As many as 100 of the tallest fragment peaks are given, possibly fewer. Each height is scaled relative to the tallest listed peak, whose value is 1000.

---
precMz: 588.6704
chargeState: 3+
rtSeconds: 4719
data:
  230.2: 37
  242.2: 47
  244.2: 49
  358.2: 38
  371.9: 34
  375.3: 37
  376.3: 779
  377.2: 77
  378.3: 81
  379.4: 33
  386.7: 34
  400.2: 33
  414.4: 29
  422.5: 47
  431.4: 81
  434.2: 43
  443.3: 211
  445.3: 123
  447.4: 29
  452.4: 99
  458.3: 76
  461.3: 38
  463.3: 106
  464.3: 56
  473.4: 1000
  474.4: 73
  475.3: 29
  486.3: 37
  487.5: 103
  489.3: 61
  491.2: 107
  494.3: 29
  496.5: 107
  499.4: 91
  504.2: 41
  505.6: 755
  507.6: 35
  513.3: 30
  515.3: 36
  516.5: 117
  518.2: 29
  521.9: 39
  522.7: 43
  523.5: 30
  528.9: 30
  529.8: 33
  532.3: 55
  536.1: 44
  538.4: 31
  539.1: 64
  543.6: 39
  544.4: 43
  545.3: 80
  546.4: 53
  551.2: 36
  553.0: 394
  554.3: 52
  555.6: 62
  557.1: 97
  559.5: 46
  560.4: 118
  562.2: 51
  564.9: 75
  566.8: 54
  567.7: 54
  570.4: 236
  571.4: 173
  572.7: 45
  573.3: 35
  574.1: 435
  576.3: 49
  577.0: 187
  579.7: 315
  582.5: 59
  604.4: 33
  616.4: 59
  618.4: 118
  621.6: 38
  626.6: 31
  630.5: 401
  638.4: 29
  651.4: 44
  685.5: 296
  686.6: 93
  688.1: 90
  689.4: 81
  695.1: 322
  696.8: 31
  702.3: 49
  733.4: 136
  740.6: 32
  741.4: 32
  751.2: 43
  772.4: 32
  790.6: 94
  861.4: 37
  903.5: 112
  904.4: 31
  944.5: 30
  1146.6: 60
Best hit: [+229.1629]-SQPFTLQDLEK[+229.1629]
Confidence in the match: near certain, 99%
Modifications: a TMT 6/10/11-plex tag on the N-terminus and a TMT 6/10/11-plex tag on K11
Explained intensity: 31%
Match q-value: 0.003
Protein match: Midasin (MDN1, Q9NU22)
Taxon: Homo sapiens
Fragment matches: 376.3 (y1); 377.2 (y1 iso1); 431.4 (y5++); 443.3 (b6-H2O++); 445.3 (b2); 452.4 (b6++); 516.5 (b7++); 538.4 (y7++); 574.1 (b8++); 618.4 (y3); 630.5 (b9++); 689.4 (b4); 695.1 (b10++); 733.4 (y4); 903.5 (b6); 904.4 (b6 iso1); 1146.6 (b8)

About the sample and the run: Taxonomy: Homo sapiens. The proteins underwent trypsin digestion. Acquired on Orbitrap Fusion Lumos with CID. Fragment m/z values are accurate only to about 0.5.